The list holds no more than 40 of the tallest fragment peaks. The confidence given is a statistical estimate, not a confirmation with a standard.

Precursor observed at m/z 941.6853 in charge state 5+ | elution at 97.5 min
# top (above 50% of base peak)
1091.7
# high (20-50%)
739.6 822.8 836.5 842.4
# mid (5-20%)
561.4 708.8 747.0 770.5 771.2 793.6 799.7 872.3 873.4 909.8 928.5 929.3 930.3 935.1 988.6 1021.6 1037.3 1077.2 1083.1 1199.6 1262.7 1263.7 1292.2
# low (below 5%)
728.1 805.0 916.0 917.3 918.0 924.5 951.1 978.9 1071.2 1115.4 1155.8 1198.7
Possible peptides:
- (+229.16)-TFPLC(+57.02)FDDHDPAVIHENASQPEVLVPIRLDMEIDGQK(+229.16), probability 90%
PTMs: a TMT 6/10/11-plex tag on the N-terminus, carbamidomethylation on C5 and a TMT 6/10/11-plex tag on K37
Formula: C203[13C]8H329N51[15N]2O64S2
Error: +2.8 ppm
Explained intensity: 26%
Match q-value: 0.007
Order not shown by the fragments: T1-D10, P11-I14, H15-Q20, P21-V23, V25-D34, G35-K37
Identified fragments: b20+++ (842.4), b10++ (739.6), b18+++ or y18+++ (770.5), y19+++ or b19+++ (799.7), y3 (561.4), y13++ (872.3), b14++ (929.3), y14++ (928.5), b20++ (1262.7)

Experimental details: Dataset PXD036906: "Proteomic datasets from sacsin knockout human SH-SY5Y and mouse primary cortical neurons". Species: Mus musculus. enzyme=trypsin. For these spectra the fragmentation method was CID. Fragments were measured at unit resolution, so match them within 0.5 m/z.